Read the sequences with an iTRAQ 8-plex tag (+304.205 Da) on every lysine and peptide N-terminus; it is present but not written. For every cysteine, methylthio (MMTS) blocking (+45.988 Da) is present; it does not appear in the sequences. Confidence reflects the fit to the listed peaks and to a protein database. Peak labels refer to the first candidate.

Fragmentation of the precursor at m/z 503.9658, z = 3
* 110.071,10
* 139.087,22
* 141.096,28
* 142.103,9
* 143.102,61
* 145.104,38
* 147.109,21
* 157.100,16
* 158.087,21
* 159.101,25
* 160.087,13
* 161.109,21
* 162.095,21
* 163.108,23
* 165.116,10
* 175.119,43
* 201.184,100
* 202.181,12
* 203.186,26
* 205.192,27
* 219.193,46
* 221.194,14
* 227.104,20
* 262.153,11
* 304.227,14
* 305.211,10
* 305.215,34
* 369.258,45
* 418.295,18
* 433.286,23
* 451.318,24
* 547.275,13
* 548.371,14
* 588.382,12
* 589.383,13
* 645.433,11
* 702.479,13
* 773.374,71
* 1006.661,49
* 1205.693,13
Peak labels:
mz,ion
175.119,y1 +R
159.101,y3++ +AA
547.275,y5 +TE
773.374,y7 +PE
369.258,b1++ +K
305.211,whole tag
Shortlist:
#1 KPETEAAR | high
Elemental formula: C51[13C]14H112N18[15N]2O20 | Precursor mass error: -1.1 ppm | Backbone bonds with an ion: 4 of 7 | Organism: Homo sapiens | Precursor neutral mass: 1508.876 Da | Residues whose order the peaks leave open: P2-E3, T4-E5

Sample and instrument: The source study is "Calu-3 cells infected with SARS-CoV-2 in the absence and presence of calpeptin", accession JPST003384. Organism of origin: Homo sapiens. The peptides result from digestion with trypsin. Analysis was carried out on TripleTOF 5600.